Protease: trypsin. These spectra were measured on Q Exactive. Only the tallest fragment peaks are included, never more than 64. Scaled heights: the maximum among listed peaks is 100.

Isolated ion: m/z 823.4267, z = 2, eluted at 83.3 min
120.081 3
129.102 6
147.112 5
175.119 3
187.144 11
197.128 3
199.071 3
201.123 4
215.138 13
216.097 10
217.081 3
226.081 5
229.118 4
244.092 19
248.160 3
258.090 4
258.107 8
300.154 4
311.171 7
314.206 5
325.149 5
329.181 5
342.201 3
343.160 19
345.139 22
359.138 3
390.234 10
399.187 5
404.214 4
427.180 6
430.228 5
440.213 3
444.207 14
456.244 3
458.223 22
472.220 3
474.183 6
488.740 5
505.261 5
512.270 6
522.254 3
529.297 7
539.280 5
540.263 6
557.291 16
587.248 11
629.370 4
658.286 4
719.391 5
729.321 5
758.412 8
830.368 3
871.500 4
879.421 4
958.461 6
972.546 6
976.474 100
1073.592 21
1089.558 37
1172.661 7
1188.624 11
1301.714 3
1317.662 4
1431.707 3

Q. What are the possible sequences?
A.
  SEQEVTTLEQNVIR - 0.99

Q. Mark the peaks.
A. 175.12 is y1, 199.07 is b2-H2O, 217.08 is b2, 345.14 is b3, 474.18 is b4, 629.37 is y5, 758.41 is y6, 871.50 is y7, 972.55 is y8, 1073.59 is y9, 1172.66 is y10, 1301.71 is y11